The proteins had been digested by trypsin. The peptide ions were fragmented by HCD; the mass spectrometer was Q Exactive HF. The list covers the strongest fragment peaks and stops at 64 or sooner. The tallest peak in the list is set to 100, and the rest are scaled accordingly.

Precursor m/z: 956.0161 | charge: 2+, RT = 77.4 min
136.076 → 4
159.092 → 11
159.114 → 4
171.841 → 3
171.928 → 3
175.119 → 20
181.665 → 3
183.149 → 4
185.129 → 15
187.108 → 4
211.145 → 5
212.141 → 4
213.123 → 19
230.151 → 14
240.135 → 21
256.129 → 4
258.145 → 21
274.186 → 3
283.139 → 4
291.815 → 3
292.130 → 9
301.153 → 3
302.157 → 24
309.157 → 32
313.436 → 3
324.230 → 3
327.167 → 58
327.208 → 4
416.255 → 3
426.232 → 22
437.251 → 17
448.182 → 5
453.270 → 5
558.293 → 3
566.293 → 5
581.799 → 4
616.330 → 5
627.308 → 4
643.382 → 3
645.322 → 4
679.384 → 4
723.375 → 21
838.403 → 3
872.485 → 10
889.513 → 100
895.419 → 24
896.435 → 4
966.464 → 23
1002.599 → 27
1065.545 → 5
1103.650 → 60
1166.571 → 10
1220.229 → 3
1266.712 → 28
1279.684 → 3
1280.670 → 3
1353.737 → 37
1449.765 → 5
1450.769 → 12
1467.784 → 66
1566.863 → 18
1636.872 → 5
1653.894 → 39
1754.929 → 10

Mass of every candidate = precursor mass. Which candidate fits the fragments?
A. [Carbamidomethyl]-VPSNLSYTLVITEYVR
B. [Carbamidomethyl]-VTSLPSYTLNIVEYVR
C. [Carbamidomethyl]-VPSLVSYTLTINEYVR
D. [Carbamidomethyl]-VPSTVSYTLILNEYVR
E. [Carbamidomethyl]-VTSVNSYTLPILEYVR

Answer: E ([Carbamidomethyl]-VTSVNSYTLPILEYVR). Tally of matched b and y ions: 5 for A, 8 for B, 5 for C, 5 for D and 17 for E.

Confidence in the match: probable
Assignments: 889.513 [y7], 1467.784 [y12], 1103.650 [y9], 327.167 [b3-18], 1653.894 [y14], 1353.737 [y11], 1266.712 [y10], 1002.599 [y8], 426.232 [b4-18], 240.135 [b2-18], 258.145 [b2], 175.119 [y1], 1566.863 [y13], 437.251 [y3], 230.151 [a2], 1450.769 [y12-17], 1754.929 [y15], 872.485 [y7-17], 616.330 [int. PILEY], 566.293 [y4], 1449.765 [y12-18], 453.270 [int. PILE], 211.145 [int. LP], 1636.872 [y14-17], 627.308 [b6-18], 679.384 [y5], 183.149 [int. LP-28], 187.108 [int. SV], 283.139 [int. SVN-18], 136.076 [imm Y], 645.322 [b6], 159.114 [int. SV-28], 324.230 [int. LPI], 558.293 [b5], 301.153 [int. SVN], 274.186 [y2]